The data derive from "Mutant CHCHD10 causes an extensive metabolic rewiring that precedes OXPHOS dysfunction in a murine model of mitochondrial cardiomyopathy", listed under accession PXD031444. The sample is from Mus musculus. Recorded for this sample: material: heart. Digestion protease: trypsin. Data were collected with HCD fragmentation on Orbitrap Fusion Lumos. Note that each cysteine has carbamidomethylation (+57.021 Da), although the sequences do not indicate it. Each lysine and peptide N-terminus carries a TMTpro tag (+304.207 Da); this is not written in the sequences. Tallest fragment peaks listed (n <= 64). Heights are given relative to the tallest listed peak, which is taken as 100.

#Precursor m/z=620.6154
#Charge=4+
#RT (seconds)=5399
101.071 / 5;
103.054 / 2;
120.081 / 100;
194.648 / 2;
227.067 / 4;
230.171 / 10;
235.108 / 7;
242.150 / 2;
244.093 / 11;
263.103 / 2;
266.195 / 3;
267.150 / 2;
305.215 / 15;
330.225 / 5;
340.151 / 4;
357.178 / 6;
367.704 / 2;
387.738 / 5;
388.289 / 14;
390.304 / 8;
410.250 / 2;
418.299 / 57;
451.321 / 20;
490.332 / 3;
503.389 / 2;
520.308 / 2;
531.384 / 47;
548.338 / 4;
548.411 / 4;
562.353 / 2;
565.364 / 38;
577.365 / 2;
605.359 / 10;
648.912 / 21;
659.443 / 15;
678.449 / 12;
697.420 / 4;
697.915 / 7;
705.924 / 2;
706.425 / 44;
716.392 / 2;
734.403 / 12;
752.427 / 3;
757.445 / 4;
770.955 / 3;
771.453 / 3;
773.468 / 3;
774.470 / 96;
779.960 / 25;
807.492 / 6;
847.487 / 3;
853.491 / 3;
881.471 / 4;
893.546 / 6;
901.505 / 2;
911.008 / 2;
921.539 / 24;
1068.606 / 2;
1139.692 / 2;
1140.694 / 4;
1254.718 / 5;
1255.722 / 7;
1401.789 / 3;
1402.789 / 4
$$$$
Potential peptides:
  LLQDFFN(deam)GKELNK	0.99
Modifications: deamidation on N7 | Calculated mass: 2478.4304 Da | Precursor mass error: +0.8 ppm | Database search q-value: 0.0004
Labelled peaks: Imm-F 120.081; b4 774.470; b1 418.299; b2 531.384; y7(2+) 706.425; y2 565.364; y8(2+) 779.960; b5 921.539; y6(2+) 648.912; y1 451.321; cleaved tag 305.215; b3 659.443; y3 678.449; internal-N(deam)GKE 734.403; internal-QD 244.093; internal-N(deam)GK 605.359; a1 390.304; internal-DF-CO 235.108; y7-NH3(2+) 697.915; y4 807.492; internal-LQD 357.178; a5 893.546; Imm-Q 101.071; b4-NH3 757.445; y7-H2O(2+) 697.420; y2-NH3 548.338; y8-NH3(2+) 771.453; internal-FN(deam)GK 752.427; y8-H2O(2+) 770.955; internal-GK 490.332; y9(2+) 853.491; b10(2+) 901.505; internal-DF 263.103; y8(3+) 520.308; y10(2+) 911.008; a2 503.389; internal-KE 562.353; internal-LQ 242.150; b6 1068.606